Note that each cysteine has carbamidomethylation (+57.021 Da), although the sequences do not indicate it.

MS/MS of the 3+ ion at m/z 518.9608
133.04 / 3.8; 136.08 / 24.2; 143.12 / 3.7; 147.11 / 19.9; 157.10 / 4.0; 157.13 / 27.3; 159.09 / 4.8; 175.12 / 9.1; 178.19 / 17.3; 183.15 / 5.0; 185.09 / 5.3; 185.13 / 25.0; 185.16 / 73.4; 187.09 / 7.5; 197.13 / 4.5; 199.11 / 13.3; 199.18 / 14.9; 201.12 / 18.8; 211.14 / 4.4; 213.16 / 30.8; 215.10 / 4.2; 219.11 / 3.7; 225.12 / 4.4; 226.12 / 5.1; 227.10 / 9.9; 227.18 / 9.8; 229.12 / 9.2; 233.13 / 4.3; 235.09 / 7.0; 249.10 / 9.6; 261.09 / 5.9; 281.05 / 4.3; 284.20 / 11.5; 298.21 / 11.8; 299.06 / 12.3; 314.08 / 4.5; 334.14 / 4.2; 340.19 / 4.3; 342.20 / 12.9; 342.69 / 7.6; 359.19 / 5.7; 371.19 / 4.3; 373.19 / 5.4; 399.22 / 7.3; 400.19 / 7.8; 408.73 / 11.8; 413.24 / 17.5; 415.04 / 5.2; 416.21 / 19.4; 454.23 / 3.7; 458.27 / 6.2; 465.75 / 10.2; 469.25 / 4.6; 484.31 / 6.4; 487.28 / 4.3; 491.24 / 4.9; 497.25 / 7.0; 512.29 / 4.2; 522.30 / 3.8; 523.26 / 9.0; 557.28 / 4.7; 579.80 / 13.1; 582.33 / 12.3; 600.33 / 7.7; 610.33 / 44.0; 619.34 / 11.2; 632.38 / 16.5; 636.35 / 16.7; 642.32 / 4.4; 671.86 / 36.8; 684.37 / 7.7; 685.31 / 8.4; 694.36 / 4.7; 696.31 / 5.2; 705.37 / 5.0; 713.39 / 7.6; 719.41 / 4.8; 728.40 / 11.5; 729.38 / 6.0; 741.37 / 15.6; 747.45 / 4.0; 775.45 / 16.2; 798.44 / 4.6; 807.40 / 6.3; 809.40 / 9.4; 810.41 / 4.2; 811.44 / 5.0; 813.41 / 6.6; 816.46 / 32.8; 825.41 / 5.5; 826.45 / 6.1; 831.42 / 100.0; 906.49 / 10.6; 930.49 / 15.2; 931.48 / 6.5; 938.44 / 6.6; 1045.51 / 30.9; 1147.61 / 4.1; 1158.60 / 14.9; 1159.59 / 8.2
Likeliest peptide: VLALLDVPDKSQEK
Assignment confidence: 0.99
Chemical formula: C69H119N17O23
Monoisotopic mass: 1553.8665 Da
Precursor error: -3.8 ppm
Explained intensity: 42%
Bond coverage: 10 of 13
Measured neutral mass: 1553.861 Da
Residues whose order the peaks leave open: P8-D9, S11-E13
Peak identities: {"147.11": "y1", "491.24": "y4", "619.34": "y5", "831.42": "y7", "416.21": "y7++", "930.49": "y8", "465.75": "y8++", "1045.51": "y9", "523.26": "y9++", "1158.60": "y10", "579.80": "y10++", "636.35": "y11++", "671.86": "y12++", "728.40": "y13++", "213.16": "b2", "284.20": "b3", "813.41": "y7-H2O", "185.16": "a2", "298.21": "int. LAL", "342.20": "int. LLD", "413.24": "int. ALLD", "685.31": "int. PDKSQE"}

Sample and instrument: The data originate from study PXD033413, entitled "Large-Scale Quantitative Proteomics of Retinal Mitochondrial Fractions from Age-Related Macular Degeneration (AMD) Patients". The sample was taken from Homo sapiens. Sample conditions: material: retinal pigment epithelium, organelle-enriched fraction; clinical group: no AMD (Minnesota Grading System stage 1). Digested with trypsin. Mass spectrometer: Orbitrap Fusion Lumos.